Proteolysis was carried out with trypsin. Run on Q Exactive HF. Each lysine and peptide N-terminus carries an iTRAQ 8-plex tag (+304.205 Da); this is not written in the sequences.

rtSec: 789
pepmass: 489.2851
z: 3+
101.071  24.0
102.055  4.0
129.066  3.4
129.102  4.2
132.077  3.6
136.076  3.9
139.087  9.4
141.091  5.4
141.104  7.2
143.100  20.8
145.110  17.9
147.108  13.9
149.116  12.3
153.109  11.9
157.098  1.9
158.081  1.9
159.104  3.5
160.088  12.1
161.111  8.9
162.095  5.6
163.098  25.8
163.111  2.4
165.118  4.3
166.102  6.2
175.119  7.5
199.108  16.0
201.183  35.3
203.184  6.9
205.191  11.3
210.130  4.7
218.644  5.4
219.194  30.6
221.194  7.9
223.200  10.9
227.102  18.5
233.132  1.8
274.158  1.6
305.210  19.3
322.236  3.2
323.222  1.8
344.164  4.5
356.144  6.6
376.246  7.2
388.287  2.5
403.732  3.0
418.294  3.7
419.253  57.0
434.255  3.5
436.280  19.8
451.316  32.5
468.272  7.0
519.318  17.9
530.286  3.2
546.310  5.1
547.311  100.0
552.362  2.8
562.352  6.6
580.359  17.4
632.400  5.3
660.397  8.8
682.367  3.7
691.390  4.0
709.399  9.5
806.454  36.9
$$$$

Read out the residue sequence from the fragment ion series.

Precursor m/z 489.2851, charge 3+, neutral mass 1464.833 Da.

y series, C-terminal end first, starting from the mass of water plus a proton (19.018):
y1 451.316: +432.298 = K(+304.21)
y2 580.359: +129.043 = E
y3 709.399: +129.040 = E
y4 806.454: +97.055 = P
Subtracting the last y ion from MH+: 659.39 = an unresolved gap

b ladder from the N-terminus, baseline proton = 1.007:
b1 419.253: +418.246 = N with the terminal +304.21
b2 547.311: +128.058 = Q
b3 660.397: +113.086 = L/I

NQIPEEK matches; calculated mass 1464.840 Da. Caveat: nothing in these steps tells L from I.

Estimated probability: 99%
Marked peaks: 547.311 (b2), 419.253 (b1), 806.454 (y4), 451.316 (y1), 101.071 (immonium Q), 305.210 (tag ion), 519.318 (a2), 580.359 (y2), 709.399 (y3), 660.397 (b3), 562.352 (y2-H2O), 356.144 (internal-PEE), 632.400 (a3), 691.390 (y3-H2O), 102.055 (immonium E), 530.286 (b2-NH3), 403.732 (y4^2)